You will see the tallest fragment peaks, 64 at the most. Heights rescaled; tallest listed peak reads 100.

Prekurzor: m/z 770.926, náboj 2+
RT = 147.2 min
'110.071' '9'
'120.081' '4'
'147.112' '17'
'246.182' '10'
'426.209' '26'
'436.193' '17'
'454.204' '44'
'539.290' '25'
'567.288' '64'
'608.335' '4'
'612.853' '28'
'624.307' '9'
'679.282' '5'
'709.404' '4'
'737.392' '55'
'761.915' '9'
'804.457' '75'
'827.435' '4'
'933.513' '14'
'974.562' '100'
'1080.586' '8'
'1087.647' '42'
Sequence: GGTTHLGLPVFNTVK
ID confidence: 99%
Modifications: none
Elemental formula: C70H113N19O20
Matched intensity: 98%
Backbone bonds with an ion: 9 of 14
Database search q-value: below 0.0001
Protein match: Succinate--CoA ligase [ADP-forming] subunit alpha (sucD, Q88FB3)
Order not fixed by the main ion series: G1-T4, P9-V10, N12-T13
Annotated peaks:
imm(H): 110.07
imm(F): 120.08
y1: 147.11
y2: 246.18
a5: 426.21
b5-H2O: 436.19
b5: 454.20
a6: 539.29
b6: 567.29
y5: 608.34
y11++: 612.85
b7: 624.31
b8: 737.39
parent-H2O++: 761.92
y7: 804.46
b10: 933.51
y9: 974.56
b11: 1080.59
y10: 1087.65

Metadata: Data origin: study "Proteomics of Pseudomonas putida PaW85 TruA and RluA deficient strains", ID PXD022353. Sample origin: Pseudomonas putida KT2440. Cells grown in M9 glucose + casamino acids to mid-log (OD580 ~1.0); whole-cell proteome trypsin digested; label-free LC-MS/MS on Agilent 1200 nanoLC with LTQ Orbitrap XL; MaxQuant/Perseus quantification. Sample details: strain: PaW85 (KT2440 isogenic); material: whole cells; genotype: rluA deletion; medium: M9 glucose + casamino acids; time: mid-log phase. Cleavage enzyme: trypsin. Note that the instrument was LTQ Orbitrap XL.